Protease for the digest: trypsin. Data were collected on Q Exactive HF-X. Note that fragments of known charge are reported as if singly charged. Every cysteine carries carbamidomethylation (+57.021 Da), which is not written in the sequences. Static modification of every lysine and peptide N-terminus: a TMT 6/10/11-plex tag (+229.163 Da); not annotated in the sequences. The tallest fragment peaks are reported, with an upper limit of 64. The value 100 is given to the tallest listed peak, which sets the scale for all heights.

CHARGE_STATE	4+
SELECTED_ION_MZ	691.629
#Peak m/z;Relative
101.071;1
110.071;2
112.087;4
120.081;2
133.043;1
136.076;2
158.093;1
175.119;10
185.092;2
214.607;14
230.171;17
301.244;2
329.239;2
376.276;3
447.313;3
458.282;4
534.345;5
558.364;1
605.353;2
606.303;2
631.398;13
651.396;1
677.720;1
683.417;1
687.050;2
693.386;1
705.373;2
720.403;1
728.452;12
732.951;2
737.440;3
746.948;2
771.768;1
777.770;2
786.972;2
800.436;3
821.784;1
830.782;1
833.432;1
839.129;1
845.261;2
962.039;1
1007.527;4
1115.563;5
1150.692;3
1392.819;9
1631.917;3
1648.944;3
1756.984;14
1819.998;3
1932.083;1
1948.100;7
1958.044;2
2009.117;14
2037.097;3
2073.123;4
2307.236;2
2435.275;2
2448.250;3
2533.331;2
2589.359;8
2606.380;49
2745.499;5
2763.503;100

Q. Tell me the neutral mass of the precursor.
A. Taking the proton mass 1.00728 off the m/z and then multiplying by 4 gives 2762.487 Da.

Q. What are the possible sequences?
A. VEFSISDKQRPGQQVATCVR
Estimated probability: 99%

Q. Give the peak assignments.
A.
101.071,immonium Q
112.087,immonium R-NH3
120.081,immonium F
133.043,immonium C(cam)
158.093,y1-NH3
175.119,y1
230.171,cleaved tag
301.244,a1
329.239,b1
458.282,b2
605.353,b3
606.303,y5
687.050,b14+++
705.373,y6
830.782,b18+++
833.432,y7
1007.527,b7
1115.563,y10
1631.917,b10-NH3
1648.944,b10
1756.984,y13
2435.275,y19
2763.503,prec

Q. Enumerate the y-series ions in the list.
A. y1, y5, y6, y7, y10, y13 and y19.

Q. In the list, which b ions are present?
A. b1, b2, b3, b7, b10, b14 and b18.

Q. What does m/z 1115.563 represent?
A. The peak at m/z 1115.563 is y10: the last 10 residues (PGQQVATCVR), charge 1+.